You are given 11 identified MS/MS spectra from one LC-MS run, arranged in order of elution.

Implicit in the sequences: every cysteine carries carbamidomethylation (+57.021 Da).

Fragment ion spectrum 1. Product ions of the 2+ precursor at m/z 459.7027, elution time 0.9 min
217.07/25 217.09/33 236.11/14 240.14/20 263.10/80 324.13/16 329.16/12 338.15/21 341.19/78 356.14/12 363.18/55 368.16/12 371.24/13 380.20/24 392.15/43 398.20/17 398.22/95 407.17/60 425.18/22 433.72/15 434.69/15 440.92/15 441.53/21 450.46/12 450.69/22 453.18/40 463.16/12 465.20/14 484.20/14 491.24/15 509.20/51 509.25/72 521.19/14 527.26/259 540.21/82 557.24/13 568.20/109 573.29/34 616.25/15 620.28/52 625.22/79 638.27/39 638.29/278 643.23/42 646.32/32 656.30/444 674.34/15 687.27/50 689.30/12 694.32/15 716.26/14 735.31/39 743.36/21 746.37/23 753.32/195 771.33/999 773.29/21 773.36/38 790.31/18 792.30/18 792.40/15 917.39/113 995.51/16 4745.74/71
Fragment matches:
- 341.19: y_3
- 398.22: y_4
- 527.26: y_5
- 656.30: y_6
- 771.33: y_7
- 263.10: b_2
- 392.15: b_3
- 521.19: b_4
- 380.20: y_4-H2O
- 509.25: y_5-H2O
- 638.29: y_6-H2O
- 753.32: y_7-H2O
- 450.69: prec-H2O++
- 324.13: int. EGH
Suggested sequence: FDEEGHGK
Certainty: 99%
Other possibilities: none close
Chemical formula: C39H55N11O15 | Backbone bonds with an ion: 5 of 7 | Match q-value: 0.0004 | Observed mass: 917.391 Da | Residues the ladder does not order: H6-K8

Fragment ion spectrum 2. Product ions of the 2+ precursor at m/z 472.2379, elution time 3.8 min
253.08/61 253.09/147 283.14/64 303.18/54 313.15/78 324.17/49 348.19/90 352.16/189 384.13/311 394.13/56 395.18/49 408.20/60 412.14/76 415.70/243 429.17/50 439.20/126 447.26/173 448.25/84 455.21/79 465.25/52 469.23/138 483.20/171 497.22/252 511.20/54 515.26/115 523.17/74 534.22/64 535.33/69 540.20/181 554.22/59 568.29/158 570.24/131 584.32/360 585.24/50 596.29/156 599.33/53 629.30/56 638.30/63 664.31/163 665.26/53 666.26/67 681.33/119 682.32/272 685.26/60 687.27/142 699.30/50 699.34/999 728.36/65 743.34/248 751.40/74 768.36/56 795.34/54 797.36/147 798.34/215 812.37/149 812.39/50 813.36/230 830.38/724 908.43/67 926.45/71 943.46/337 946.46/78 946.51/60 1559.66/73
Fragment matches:
- 348.19: y_3
- 447.26: y_4
- 584.32: y_5
- 699.34: y_6
- 830.38: y_7
- 415.70: y_7++
- 497.22: b_4
- 596.29: b_5
- 797.36: b_7
- 681.33: y_6-H2O
- 682.32: y_6-NH3
- 812.37: y_7-H2O
- 813.36: y_7-NH3
- 469.23: a_4
- 568.29: a_5
- 943.46: prec
- 253.09: int. DH
- 352.16: int. DHV
- 384.13: int. MDH
- 483.20: int. MDHV
Suggested sequence: LMDHVSNK
Certainty: 99%
Other possibilities: none close
Chemical formula: C39H66N12O13S | Backbone bonds with an ion: 6 of 7 | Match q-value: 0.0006 | Observed mass: 942.461 Da | Residues the ladder does not order: S6-N7

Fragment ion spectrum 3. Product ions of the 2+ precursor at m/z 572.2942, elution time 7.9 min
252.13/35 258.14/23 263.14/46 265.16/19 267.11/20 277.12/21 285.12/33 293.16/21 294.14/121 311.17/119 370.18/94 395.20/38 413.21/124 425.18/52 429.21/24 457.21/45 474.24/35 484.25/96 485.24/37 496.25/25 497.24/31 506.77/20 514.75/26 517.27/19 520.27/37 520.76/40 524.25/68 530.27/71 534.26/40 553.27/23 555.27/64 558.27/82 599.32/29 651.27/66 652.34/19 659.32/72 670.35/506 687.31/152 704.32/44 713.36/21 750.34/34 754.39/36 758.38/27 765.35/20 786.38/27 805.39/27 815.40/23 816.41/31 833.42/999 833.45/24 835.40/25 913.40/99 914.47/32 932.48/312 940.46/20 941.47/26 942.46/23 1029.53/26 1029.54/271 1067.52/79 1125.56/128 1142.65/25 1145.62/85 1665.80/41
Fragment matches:
- 413.21: y_3
- 484.25: y_4
- 670.35: y_6
- 833.42: y_7
- 932.48: y_8
- 1029.54: y_9
- 311.17: b_3
- 474.24: b_4
- 258.14: y_2-H2O
- 395.20: y_3-H2O
- 553.27: y_5-H2O
- 652.34: y_6-H2O
- 815.40: y_7-H2O
- 914.47: y_8-H2O
- 293.16: b_3-H2O
- 294.14: b_3-NH3
- 457.21: b_4-NH3
- 713.36: b_7-H2O
- 263.14: int. VY
- 267.11: int. HE
- 425.18: int. SAHE
Suggested sequence: NPVYVSAHEK
Certainty: 99%
Other possibilities: none close
Chemical formula: C51H78N14O16 | Backbone bonds with an ion: 6 of 9 | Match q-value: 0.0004 | Observed mass: 1142.574 Da | Residues the ladder does not order: V5-S6, H8-K10

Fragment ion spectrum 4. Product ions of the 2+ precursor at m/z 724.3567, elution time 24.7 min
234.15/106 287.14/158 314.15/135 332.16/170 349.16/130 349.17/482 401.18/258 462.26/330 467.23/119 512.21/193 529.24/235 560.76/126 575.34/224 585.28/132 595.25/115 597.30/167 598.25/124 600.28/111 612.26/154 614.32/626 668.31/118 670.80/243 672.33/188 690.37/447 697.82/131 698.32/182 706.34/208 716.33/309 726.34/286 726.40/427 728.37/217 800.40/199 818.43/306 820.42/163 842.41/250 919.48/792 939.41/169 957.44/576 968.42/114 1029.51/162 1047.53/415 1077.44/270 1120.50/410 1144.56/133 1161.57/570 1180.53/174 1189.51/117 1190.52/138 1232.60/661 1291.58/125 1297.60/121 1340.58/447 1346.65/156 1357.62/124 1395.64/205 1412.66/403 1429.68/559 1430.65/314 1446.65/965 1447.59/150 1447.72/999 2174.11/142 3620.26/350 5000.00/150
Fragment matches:
- 234.15: y_2
- 349.17: y_3
- 462.26: y_4
- 575.34: y_5
- 690.37: y_6
- 818.43: y_7
- 919.48: y_8
- 1047.53: y_9
- 1161.57: y_10
- 1232.60: y_11
- 1346.65: y_12
- 287.14: b_3
- 401.18: b_4
- 529.24: b_5
- 1029.51: y_9-H2O
- 1144.56: y_10-NH3
- 512.21: b_5-NH3
Suggested sequence: TNANQTQDLIDSK
Certainty: 99%
Other possibilities: none close
Chemical formula: C58H98N18O25 | Backbone bonds with an ion: 11 of 12 | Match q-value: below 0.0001 | Observed mass: 1446.699 Da | Residues the ladder does not order: S12-K13

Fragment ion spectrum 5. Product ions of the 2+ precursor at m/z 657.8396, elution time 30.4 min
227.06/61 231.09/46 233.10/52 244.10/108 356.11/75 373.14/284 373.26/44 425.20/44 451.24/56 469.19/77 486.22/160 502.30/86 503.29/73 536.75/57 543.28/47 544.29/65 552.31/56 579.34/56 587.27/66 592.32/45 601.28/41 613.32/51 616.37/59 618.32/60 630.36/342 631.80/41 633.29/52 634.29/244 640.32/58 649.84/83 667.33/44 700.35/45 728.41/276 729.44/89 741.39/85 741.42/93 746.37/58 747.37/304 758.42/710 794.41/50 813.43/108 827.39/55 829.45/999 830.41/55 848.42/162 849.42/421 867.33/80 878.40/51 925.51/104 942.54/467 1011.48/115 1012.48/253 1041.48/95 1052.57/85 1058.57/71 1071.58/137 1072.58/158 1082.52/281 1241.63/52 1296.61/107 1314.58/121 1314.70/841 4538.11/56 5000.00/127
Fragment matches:
- 373.26: y_3
- 502.30: y_4
- 630.36: y_5
- 758.42: y_6
- 829.45: y_7
- 942.54: y_8
- 1071.58: y_9
- 244.10: b_2
- 373.14: b_3
- 486.22: b_4
- 1041.48: b_9
- 613.32: y_5-NH3
- 741.39: y_6-NH3
- 925.51: y_8-NH3
- 227.06: b_2-NH3
- 356.11: b_3-NH3
- 469.19: b_4-NH3
- 1072.58: y_9 isotope
Suggested sequence: DQELAQQEVVR
Certainty: 99%
Other possibilities: none close
Chemical formula: C54H91N17O21 | Backbone bonds with an ion: 8 of 10 | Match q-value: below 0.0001 | Observed mass: 1313.665 Da | Residues the ladder does not order: D1-Q2, V10-R11

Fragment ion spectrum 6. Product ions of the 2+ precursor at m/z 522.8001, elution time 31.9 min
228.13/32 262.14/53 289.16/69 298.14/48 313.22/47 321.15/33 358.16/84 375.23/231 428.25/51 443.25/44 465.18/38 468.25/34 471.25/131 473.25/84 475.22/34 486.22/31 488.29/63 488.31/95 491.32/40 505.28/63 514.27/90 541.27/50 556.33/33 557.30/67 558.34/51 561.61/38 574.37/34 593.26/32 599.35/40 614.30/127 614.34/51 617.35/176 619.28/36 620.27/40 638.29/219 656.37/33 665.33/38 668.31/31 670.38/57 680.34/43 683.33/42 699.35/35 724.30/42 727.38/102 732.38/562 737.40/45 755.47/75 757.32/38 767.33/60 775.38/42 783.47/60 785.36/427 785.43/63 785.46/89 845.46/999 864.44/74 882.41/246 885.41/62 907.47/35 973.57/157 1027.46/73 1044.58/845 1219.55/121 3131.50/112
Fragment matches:
- 262.14: y_2
- 375.23: y_3
- 488.31: y_4
- 617.35: y_5
- 732.38: y_6
- 845.46: y_7
- 973.57: y_8
- 313.22: b_3
- 428.25: b_4
- 557.30: b_5
- 670.38: b_6
- 783.47: b_7
- 599.35: y_5-H2O
- 755.47: a_7
- 358.16: int. LDE
- 471.25: int. LDEI
Suggested sequence: AKLDEILDK
Certainty: 99%
Other possibilities: none close
Chemical formula: C46H81N11O16 | Backbone bonds with an ion: 7 of 8 | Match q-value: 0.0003 | Observed mass: 1043.586 Da | Residues the ladder does not order: D8-K9

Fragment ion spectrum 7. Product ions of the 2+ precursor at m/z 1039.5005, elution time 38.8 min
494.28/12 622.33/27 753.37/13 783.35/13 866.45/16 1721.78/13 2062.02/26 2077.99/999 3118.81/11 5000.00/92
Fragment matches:
- 783.35: y_6
- 1721.78: y_14
- 494.28: b_5
- 622.33: b_6
- 753.37: b_7
- 866.45: b_8
- 2077.99: prec
Suggested sequence: ITAAHQMLTEAQTYDEQK
Certainty: 90%
Other possibilities: none close
Chemical formula: C88H140N24O32S | Backbone bonds with an ion: 6 of 17 | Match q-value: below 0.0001 | Observed mass: 2076.986 Da | Residues the ladder does not order: I1-A4, T9-Q12, T13-K18

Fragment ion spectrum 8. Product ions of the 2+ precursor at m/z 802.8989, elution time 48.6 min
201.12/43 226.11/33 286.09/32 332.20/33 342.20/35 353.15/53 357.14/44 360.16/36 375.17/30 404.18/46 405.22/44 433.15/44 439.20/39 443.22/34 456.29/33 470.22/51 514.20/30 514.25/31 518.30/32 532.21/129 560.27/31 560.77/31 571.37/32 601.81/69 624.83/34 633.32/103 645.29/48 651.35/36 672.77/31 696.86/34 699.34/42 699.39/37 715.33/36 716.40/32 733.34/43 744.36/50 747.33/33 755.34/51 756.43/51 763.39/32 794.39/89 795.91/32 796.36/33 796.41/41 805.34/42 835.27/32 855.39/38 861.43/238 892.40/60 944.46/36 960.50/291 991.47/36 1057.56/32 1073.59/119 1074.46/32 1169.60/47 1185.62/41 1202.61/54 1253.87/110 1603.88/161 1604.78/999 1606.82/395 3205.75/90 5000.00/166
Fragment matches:
- 518.30: y_4
- 633.32: y_5
- 861.43: y_7
- 960.50: y_8
- 1073.59: y_9
- 1202.61: y_10
- 601.81: y_10++
- 651.35: y_11++
- 532.21: b_5
- 645.29: b_6
- 744.36: b_7
- 1185.62: y_10-NH3
- 286.09: b_3-H2O
- 514.20: b_5-H2O
- 794.39: prec-NH3++
- 1604.78: prec
- 342.20: int. VEI
- 360.16: int. MVE
Suggested sequence: GDMVEIVDIDKQDK
Certainty: 99%
Other possibilities: none close
Chemical formula: C67H113N17O26S | Backbone bonds with an ion: 7 of 13 | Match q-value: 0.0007 | Observed mass: 1603.783 Da | Residues the ladder does not order: G1-M3, D8-I9, K11-K14

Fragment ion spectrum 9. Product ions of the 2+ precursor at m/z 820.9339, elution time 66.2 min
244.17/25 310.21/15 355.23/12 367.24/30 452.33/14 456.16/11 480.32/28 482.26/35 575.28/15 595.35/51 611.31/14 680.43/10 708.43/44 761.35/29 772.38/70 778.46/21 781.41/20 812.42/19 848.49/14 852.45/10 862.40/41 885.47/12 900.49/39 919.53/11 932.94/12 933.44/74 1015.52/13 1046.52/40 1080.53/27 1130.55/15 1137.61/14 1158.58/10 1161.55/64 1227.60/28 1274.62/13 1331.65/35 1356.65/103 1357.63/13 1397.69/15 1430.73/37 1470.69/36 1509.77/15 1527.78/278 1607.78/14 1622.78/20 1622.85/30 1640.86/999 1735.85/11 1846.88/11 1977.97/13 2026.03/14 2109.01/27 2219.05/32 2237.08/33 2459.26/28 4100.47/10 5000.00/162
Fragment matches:
- 244.17: y_2
- 575.28: y_5
- 761.35: y_7
- 862.40: y_8
- 933.44: y_9
- 1046.52: y_10
- 1161.55: y_11
- 1274.62: y_12
- 1331.65: y_13
- 1430.73: y_14
- 1527.78: y_15
- 310.21: b_3
- 367.24: b_4
- 480.32: b_5
- 595.35: b_6
- 708.43: b_7
- 1137.61: b_12
- 1397.69: b_14
- 1509.77: y_15-H2O
- 919.53: b_10-H2O
- 452.33: a_5
- 680.43: a_7
- 812.42: prec-NH3++
- 1640.86: prec
- 482.26: int. PVGID
Suggested sequence: IPVGIDIATGEAMEPK
Certainty: 99%
Other possibilities: none close
Chemical formula: C72H121N17O24S | Backbone bonds with an ion: 12 of 15 | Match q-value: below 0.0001 | Observed mass: 1639.853 Da | Residues the ladder does not order: G10-E11, M13-E14, P15-K16

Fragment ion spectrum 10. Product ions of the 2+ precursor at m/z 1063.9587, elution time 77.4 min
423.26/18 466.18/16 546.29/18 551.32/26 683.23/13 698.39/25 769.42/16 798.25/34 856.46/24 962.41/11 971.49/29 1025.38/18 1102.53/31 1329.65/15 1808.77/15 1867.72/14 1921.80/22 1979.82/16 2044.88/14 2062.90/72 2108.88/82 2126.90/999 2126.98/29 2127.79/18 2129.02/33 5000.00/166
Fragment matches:
- 423.26: y_3
- 551.32: y_4
- 698.39: y_5
- 769.42: y_6
- 856.46: y_7
- 971.49: y_8
- 1102.53: y_9
- 1329.65: y_12
- 1808.77: y_16
- 1979.82: y_18
- 466.18: b_4
- 683.23: b_6
- 798.25: b_7
- 1025.38: b_10
- 1867.72: b_17
- 2126.90: prec
Suggested sequence: FGNM(ox)GCDGGLMDSAFQYIK
Certainty: 99%
Other possibilities: none close
Chemical formula: C91H135N23O30S3 | Backbone bonds with an ion: 13 of 18 | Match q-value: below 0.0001 | Observed mass: 2125.903 Da | Residues the ladder does not order: G2-N3, G5-C6, G8-L10, I18-K19

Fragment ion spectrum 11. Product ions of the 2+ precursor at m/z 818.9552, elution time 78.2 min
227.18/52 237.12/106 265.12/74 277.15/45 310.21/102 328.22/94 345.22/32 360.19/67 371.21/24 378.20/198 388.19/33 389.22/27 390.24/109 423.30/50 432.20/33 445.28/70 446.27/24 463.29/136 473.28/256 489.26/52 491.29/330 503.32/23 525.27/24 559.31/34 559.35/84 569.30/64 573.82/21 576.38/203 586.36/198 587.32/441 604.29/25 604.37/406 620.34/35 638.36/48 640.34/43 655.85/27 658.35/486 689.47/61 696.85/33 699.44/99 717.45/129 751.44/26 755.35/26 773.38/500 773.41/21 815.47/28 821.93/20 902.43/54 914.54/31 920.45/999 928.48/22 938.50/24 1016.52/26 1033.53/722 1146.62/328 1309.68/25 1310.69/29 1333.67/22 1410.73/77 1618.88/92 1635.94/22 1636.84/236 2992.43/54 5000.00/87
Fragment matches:
- 587.32: y_6
- 658.35: y_7
- 773.38: y_8
- 920.45: y_9
- 1033.53: y_10
- 1146.62: y_11
- 573.82: y_11++
- 1309.68: y_12
- 1410.73: y_13
- 227.18: b_2
- 328.22: b_3
- 491.29: b_4
- 604.37: b_5
- 717.45: b_6
- 371.21: y_4-H2O
- 640.34: y_7-H2O
- 1016.52: y_10-NH3
- 310.21: b_3-H2O
- 473.28: b_4-H2O
- 586.36: b_5-H2O
- 699.44: b_6-H2O
- 463.29: a_4
- 576.38: a_5
- 689.47: a_6
- 237.12: int. TY-CO
- 265.12: int. TY
- 277.15: int. YL
- 360.19: int. LTY-H2O
- 378.20: int. LTY
- 390.24: int. YLI
- 1310.69: y_12 isotope
Suggested sequence: LLTYLIFDAPTQGGK
Certainty: 99%
Other possibilities: none close
Chemical formula: C77H121N17O22 | Backbone bonds with an ion: 8 of 14 | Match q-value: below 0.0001 | Observed mass: 1635.896 Da | Residues the ladder does not order: P10-K15

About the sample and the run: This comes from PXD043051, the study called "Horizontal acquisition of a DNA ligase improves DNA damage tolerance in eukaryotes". The analysed material came from Adineta vaga. Recorded for this sample: material: whole animal soluble protein extract. Digestion enzyme: trypsin. Recorded on timsTOF Pro.